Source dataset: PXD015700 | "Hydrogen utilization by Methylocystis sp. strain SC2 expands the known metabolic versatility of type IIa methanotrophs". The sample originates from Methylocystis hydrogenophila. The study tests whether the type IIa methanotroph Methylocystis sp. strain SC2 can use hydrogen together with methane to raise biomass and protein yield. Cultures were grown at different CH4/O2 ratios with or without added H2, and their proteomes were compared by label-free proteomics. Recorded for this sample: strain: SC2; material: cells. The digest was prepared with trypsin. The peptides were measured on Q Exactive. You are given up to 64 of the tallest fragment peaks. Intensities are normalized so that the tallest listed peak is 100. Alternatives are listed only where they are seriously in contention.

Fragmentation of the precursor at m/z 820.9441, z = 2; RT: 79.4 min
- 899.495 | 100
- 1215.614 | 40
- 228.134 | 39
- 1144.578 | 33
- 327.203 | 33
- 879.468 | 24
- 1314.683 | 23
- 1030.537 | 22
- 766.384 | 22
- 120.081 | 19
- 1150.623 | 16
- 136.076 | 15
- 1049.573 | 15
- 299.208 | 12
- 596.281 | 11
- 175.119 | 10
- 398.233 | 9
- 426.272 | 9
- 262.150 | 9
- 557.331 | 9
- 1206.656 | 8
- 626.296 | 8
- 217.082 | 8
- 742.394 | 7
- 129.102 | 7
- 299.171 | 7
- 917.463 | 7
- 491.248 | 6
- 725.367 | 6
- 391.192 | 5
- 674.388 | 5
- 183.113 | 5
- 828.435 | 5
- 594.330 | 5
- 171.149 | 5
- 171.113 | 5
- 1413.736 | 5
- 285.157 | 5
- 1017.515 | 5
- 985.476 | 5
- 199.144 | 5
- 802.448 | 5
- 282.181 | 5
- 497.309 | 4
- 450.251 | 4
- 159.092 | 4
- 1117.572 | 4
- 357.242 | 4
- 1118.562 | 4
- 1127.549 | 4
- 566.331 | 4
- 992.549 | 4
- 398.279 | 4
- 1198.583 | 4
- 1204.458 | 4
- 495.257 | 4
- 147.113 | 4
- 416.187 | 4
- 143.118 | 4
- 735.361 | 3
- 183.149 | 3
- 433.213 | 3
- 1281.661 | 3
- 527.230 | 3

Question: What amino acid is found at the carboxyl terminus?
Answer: Arginine [R].

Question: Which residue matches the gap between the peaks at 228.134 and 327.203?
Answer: The residue mass of valine (V) is 99.068, which matches the gap of 99.069.

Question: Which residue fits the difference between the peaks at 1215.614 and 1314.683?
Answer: Observed 99.069, residue mass 99.068, matched to valine (V).

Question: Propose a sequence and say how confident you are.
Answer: GAVVVANMPGAGLIESR
Confidence: 99%
Not ruled out: nothing close

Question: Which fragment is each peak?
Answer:
ion	m/z
y9	899.495
y12	1215.614
b3	228.134
y11	1144.578
b4	327.203
y13	1314.683
y10	1030.537
a4	299.208
y1	175.119
b5	426.272
y2	262.150
internal ES	217.082
b8	742.394
internal GAGL	299.171
b8-NH3	725.367
y3	391.192
y6	674.388
b7-NH3	594.330
internal VV-CO	171.149
internal AV	171.113
internal VAN	285.157
internal VV	199.144
y8	802.448
b6	497.309
y9++	450.251
y11-NH3	1127.549
a5	398.279
y12-NH3	1198.583
internal AV-CO	143.118

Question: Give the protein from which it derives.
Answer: Uncharacterized protein (EHO51_10295, A0A3G8M540, Methylocystis rosea), residues 316 to 332.

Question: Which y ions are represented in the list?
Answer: y1, y2, y3, y6, y8, y9, y10, y11, y12 and y13.